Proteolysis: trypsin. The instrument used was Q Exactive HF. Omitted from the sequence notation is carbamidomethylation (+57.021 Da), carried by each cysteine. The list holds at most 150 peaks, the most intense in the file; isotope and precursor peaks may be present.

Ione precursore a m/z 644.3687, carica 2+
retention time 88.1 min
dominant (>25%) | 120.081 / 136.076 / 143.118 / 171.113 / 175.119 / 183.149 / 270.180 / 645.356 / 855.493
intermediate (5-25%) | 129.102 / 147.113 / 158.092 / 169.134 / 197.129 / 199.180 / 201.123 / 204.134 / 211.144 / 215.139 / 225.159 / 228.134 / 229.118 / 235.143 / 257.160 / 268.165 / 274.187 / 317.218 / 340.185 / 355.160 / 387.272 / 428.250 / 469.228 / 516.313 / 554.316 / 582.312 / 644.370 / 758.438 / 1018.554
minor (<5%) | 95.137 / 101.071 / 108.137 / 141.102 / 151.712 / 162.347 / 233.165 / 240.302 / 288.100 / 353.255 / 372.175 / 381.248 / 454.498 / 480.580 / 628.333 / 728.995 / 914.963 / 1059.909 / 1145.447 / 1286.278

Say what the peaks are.
175.119 -> y1 +R; 274.187 -> y2 +V; 387.272 -> y3 +L; 516.313 -> y4 +E; 758.438 -> y6 +LE; 855.493 -> y7 +P; 428.250 -> y7^2; 1018.554 -> y8 +Y; 171.113 -> b2 +GI; 270.180 -> b3 +V; 158.092 -> y1-NH3; 257.160 -> y2-NH3; 628.333 -> y5-NH3; 143.118 -> a2; 644.370 -> precursor^2; 183.149 -> int(PL-CO); 211.144 -> int(PL); 340.185 -> int(PLE); 372.175 -> int(LEE); 469.228 -> int(PLEE); 582.312 -> int(PLEEL); 136.076 -> Imm-Y

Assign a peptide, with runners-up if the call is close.
GIVYPLEELVR
Match confidence: very high
Other candidates: n/a

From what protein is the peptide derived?
Low specificity L-threonine aldolase (GLY1, P37303), residues 157 to 167.